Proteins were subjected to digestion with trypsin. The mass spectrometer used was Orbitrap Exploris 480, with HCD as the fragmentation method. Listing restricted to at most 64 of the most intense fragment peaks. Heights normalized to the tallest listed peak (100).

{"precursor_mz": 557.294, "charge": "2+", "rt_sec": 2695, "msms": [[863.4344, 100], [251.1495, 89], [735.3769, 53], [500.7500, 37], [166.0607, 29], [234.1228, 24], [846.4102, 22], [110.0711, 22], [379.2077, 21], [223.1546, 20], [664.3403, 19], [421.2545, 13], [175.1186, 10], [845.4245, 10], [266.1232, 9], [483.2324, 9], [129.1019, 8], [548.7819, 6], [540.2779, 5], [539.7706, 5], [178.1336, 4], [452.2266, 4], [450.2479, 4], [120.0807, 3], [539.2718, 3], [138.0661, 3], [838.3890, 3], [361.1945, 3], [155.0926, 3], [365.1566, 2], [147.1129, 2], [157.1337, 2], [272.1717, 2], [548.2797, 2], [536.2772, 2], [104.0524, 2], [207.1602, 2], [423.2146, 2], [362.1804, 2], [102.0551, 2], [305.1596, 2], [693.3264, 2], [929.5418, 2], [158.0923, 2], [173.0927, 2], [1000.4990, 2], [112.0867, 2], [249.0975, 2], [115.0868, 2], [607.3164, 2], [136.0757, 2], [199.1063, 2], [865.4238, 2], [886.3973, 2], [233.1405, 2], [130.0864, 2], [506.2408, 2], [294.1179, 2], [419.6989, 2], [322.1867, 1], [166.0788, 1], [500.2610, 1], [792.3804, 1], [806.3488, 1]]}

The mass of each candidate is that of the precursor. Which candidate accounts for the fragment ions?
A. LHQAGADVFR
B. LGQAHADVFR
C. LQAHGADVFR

Final answer: A, LHQAGADVFR. Matched b and y ion counts: 14 for A, 8 for B and 10 for C.

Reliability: confident
Annotation:
* 175.12 = y1 +R
* 322.19 = y2 +F
* 421.25 = y3 +V
* 536.28 = y4 +D
* 607.32 = y5 +A
* 664.34 = y6 +G
* 735.38 = y7 +A
* 863.43 = y8 +Q
* 1000.50 = y9 +H
* 500.75 = y9^2+
* 251.15 = b2 +LH
* 379.21 = b3 +Q
* 450.25 = b4 +A
* 693.33 = b7 +GAD
* 158.09 = y1-NH3
* 305.16 = y2-NH3
* 845.42 = y8-H2O
* 846.41 = y8-NH3
* 423.21 = y8-H2O^2+
* 233.14 = b2-H2O
* 361.19 = b3-H2O
* 362.18 = b3-NH3
* 223.15 = a2
* 548.78 = p-NH3^2+
* 266.12 = HQ internal
* 110.07 = immonium H
* 112.09 = immonium R-NH3
* 120.08 = immonium F